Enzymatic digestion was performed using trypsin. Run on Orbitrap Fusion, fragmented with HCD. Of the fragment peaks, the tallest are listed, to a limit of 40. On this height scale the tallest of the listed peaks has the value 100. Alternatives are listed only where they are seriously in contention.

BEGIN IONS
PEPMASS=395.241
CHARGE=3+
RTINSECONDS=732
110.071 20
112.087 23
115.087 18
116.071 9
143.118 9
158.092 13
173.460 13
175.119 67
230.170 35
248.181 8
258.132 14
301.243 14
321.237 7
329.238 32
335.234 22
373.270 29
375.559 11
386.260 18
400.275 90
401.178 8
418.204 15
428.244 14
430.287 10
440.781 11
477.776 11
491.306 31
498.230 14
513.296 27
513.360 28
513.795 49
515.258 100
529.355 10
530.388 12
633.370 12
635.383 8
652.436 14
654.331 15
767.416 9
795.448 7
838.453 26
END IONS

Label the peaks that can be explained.
* 175.119 = y1
* 418.204 = y3
* 515.258 = y4
* 258.132 = y4++
* 428.244 = y7++
* 329.238 = b1
* 400.275 = b2
* 513.360 = b3
* 335.234 = b4++
* 440.781 = b6++
* 158.092 = y1-NH3
* 401.178 = y3-NH3
* 498.230 = y4-NH3
* 654.331 = y5-NH3
* 767.416 = y6-NH3
* 838.453 = y7-NH3
* 652.436 = b4-NH3
* 301.243 = a1
* 112.087 = imm. R-NH3
* 230.170 = tag ion

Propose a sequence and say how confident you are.
[TMT6plex]-VAIRPNER
Probability correct: 0.99

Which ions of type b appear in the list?
b1, b2, b3, b4 and b6.

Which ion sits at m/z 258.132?
Assignment for m/z 258.132: y4++, i.e. the last 4 residues (PNER), charge 2+.

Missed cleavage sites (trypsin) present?
It has none.